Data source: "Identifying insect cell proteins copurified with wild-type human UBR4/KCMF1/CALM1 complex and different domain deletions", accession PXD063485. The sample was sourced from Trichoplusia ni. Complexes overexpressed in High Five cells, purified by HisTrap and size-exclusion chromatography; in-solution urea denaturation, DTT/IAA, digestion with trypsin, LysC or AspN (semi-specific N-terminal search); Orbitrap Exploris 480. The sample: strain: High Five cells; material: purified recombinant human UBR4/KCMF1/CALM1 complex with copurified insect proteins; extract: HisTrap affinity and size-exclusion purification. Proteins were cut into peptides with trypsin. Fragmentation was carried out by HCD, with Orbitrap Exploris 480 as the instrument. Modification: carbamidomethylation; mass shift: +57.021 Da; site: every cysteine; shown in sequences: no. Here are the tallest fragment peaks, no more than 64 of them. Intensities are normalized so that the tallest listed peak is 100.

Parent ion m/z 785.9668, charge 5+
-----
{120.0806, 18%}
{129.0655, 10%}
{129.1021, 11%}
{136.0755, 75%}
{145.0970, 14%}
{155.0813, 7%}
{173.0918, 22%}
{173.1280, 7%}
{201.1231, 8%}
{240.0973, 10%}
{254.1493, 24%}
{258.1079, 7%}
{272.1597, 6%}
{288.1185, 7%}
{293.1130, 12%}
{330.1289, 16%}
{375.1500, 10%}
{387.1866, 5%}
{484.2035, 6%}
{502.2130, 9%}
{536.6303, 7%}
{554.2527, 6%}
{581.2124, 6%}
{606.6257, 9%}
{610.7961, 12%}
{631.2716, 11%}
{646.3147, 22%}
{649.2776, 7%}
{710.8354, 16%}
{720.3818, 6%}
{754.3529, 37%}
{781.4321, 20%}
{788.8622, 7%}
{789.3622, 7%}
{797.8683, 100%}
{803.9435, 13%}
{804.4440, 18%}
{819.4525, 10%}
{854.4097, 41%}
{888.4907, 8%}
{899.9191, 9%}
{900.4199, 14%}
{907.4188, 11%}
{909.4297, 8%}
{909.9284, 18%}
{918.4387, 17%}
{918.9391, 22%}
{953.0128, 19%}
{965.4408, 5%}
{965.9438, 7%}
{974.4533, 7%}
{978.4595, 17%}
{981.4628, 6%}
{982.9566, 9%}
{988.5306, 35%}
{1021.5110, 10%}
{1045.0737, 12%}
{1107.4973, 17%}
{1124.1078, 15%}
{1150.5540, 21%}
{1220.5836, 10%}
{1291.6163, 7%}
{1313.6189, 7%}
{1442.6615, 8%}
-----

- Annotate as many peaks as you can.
  581.21 [y4]; 907.42 [y7 +GRI]; 978.46 [y8 +A]; 1107.50 [y9 +E]; 554.25 [y9²⁺]; 1220.58 [y10 +L]; 610.80 [y10²⁺]; 1291.62 [y11 +A]; 646.31 [y11²⁺]; 710.84 [y12²⁺ +E]; 754.35 [y13²⁺ +S]; 797.87 [y14²⁺ +S]; 854.41 [y15²⁺ +L]; 918.44 [y16²⁺ +Q]; 982.96 [y17²⁺ +E]; 173.09 [b2 +AT]; 272.16 [b3 +V]; 387.19 [b4 +D]; 502.21 [b5 +D]; 649.28 [b6 +F]; 899.92 [b16²⁺]; 129.10 [y1-H2O]; 788.86 [y14-H2O²⁺]; 909.43 [y16-H2O²⁺]; 909.93 [y16-NH3²⁺]; 974.45 [y17-NH3²⁺]; 155.08 [b2-H2O]; 254.15 [b3-H2O]; 484.20 [b5-H2O]; 631.27 [b6-H2O]; 145.10 [a2]; 129.07 [int. AG]; 173.13 [int. TV-CO]; 201.12 [int. TV]; 240.10 [int. EQ-H2O]; 258.11 [int. EQ]; 288.12 [int. SEA]; 293.11 [int. EY]; 330.13 [int. VDD]; 375.15 [int. SSEA]; 720.38 [int. PLCVHL]; 120.08 [immonium F]; 136.08 [immonium Y]; 789.36 [y14-H2O²⁺+i]; 900.42 [b16²⁺+i]; 918.94 [y16²⁺+i]

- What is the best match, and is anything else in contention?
  ATVDDFPLCVHLVSDEYEQLSSEALEAGRICCNK
Probability correct: 99%
Other possibilities: none in contention